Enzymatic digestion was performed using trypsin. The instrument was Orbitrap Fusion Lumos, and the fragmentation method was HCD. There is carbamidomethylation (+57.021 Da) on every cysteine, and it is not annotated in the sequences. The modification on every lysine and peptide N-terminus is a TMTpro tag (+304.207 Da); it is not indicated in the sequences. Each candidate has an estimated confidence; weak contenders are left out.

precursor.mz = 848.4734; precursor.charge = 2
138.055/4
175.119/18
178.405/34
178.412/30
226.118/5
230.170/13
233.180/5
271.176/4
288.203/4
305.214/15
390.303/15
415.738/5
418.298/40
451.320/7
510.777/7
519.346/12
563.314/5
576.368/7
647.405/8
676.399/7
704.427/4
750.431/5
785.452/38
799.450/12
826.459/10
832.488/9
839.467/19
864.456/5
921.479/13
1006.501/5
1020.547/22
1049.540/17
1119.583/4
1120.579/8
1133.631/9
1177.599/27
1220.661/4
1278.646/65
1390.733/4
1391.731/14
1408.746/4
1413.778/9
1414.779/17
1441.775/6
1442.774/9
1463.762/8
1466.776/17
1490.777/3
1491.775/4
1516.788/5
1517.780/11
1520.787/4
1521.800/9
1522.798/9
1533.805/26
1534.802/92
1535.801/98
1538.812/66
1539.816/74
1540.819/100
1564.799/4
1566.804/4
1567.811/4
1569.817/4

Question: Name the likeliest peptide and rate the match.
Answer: LTGAGCGVLSSTLR
P(correct): 0.99

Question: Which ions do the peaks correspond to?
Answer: 175.12 = y1+; 288.20 = y2+; 563.31 = y5+; 676.40 = y6+; 832.49 = y8+; 1049.54 = y10+; 1120.58 = y11+; 1177.60 = y12+; 1278.65 = y13+; 418.30 = b1+; 519.35 = b2+; 576.37 = b3+; 647.41 = b4+; 704.43 = b5+; 864.46 = b6+; 921.48 = b7+; 1020.55 = b8+; 1133.63 = b9+; 1220.66 = b10+; 1408.75 = b12+; 271.18 = y2-NH3+; 1390.73 = b12-H2O+; 390.30 = a1+; 839.47 = precursor-H2O++; 305.21 = cleaved tag

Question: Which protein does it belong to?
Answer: Ribonuclease inhibitor (RNH1, P13489), residues 97 to 110.

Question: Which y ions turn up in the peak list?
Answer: y1, y2, y5, y6, y8, y10, y11, y12 and y13.

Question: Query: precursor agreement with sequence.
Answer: From the calculated m/z, 848.4728, an error of +0.7 ppm follows.